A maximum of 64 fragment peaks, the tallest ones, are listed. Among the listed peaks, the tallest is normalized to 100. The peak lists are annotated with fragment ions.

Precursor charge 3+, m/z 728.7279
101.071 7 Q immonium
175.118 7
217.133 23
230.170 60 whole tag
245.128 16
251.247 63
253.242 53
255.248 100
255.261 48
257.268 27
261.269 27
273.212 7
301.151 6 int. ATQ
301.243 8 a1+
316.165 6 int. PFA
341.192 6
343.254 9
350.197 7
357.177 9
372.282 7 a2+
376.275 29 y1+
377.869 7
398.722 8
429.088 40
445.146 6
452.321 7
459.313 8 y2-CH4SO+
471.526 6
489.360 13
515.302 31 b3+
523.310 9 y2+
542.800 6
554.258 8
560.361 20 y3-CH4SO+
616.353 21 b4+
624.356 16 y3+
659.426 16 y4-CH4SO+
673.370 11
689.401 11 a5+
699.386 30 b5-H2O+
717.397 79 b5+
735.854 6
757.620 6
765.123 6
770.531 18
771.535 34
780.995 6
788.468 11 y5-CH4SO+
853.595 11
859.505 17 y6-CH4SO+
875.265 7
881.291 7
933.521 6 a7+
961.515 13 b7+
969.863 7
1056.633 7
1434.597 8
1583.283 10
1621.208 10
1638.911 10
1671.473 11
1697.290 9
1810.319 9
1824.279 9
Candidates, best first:
- (tmt)-VADTTPFATQAEVTM(ox)K(tmt) (prob. 0.90)
PTMs: a TMT 6/10/11-plex tag on the N-terminus, oxidation on M15 and a TMT 6/10/11-plex tag on K16
Formula: C90[13C]8H160N20[15N]2O31S
Calculated monoisotopic mass: 2183.1550 Da
Mass error: +3.2 ppm
Explained intensity: 37%
Backbone bonds with an ion: 7 of 15
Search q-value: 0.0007
Source protein: Carbonyl reductase [NADPH] 1-like (A0A3Q2D9J1)
Protein positions: 95-110
Taxon: Cyprinodon variegatus
Measured neutral mass: 2183.162 Da
Order not shown by the fragments: V1-D3, P6-F7, A8-V13

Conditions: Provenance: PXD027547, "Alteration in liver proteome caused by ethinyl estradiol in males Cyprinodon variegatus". The specimen is from Cyprinodon variegatus. Recorded for this sample: run type: fraction series; material: liver; sex: male; TMT mix: 5 ethinyl estradiol 100 ng/L pools and 5 solvent control (DMSO) pools; time: 7 days exposure. Proteins were subjected to digestion with trypsin. Note that the instrument was LTQ Orbitrap Elite.